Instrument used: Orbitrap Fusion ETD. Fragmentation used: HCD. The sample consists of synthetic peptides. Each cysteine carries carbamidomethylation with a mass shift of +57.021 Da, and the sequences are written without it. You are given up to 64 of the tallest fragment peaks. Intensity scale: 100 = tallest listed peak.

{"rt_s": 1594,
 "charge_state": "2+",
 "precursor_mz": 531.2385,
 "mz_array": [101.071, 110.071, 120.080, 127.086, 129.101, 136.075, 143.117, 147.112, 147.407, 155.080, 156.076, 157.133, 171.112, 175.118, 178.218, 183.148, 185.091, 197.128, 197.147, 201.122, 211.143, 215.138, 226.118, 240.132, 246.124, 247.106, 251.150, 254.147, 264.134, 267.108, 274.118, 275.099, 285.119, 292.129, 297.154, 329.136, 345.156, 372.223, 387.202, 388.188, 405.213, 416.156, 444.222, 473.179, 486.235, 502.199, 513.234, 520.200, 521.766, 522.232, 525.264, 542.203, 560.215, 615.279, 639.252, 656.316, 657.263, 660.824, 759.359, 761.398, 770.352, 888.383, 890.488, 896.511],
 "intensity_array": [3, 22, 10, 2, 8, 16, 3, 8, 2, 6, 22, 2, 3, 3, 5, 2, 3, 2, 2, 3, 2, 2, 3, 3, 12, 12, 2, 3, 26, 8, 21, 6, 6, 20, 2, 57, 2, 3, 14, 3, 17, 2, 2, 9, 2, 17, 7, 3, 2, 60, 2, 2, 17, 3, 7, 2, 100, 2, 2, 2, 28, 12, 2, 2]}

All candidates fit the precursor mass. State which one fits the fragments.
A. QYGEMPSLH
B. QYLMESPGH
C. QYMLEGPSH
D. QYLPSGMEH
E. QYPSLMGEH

Answer: D
Matched ions (b and y): 3 for A, 6 for B, 3 for C, 10 for D and 5 for E.

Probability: 99%
Assignments:
ion	m/z
y1	156.08
y2	285.12
y3	416.16
y4	473.18
y5	560.22
y6	657.26
y6^2	329.14
y7	770.35
b2	292.13
b3	405.21
y2-H2O	267.11
y5-H2O	542.20
y6-H2O	639.25
b2-H2O	274.12
b2-NH3	275.10
b3-H2O	387.20
b3-NH3	388.19
b8-H2O	888.38
a1	101.07
a2	264.13
prec-H2O^2	522.23
internal LP-CO	183.15
internal PS	185.09
internal LP	211.14
internal PSGME	502.20
imm. H	110.07
imm. Y	136.08